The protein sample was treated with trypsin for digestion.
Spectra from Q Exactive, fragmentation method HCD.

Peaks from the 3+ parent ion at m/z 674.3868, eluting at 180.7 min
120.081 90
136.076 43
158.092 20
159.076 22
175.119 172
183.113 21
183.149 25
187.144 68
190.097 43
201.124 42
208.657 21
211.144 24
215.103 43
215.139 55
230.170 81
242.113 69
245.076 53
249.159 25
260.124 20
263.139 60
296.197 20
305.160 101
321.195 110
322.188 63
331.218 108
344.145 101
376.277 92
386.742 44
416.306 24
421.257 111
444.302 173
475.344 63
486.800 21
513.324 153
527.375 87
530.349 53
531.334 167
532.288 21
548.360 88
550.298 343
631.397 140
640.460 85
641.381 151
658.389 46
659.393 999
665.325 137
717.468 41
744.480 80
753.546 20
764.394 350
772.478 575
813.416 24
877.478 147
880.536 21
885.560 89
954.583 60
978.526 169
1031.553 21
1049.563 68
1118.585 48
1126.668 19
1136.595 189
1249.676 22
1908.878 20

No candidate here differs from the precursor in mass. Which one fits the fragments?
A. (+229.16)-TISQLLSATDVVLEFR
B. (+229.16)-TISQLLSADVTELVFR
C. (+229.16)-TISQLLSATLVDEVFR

C, peptide (+229.16)-TISQLLSATLVDEVFR. Matched b and y ions per candidate: 13 for A, 13 for B and 17 for C.

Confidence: 0.99
Labelled peaks: y1 +R (175.119); y2 +F (322.188); y3 +V (421.257); y4 +E (550.298); y5 +D (665.325); y6 +V (764.394); y7 +L (877.478); y8 +T (978.526); y9 +A (1049.563); y10 +S (1136.595); y11 +L (1249.676); b1 +(+229.16)-T (331.218); b2 +I (444.302); b3 +S (531.334); b4 +Q (659.393); b5 +L (772.478); b6 +L (885.560); y1-NH3 (158.092); y2-NH3 (305.160); y4-H2O (532.288); y9-H2O (1031.553); y10-H2O (1118.585); b3-H2O (513.324); b4-H2O (641.381); b7-H2O (954.583); b9-H2O (1126.668); a2 (416.306); a4 (631.397); a5 (744.480); internal-SA (159.076); internal-IS-H2O (183.113); internal-TL-CO (187.144); internal-IS (201.124); internal-VD (215.103); internal-TL (215.139); internal-SAT-H2O (242.113); internal-DE (245.076); internal-SAT (260.124); internal-VDE (344.145); imm. F (120.081); whole tag (230.170)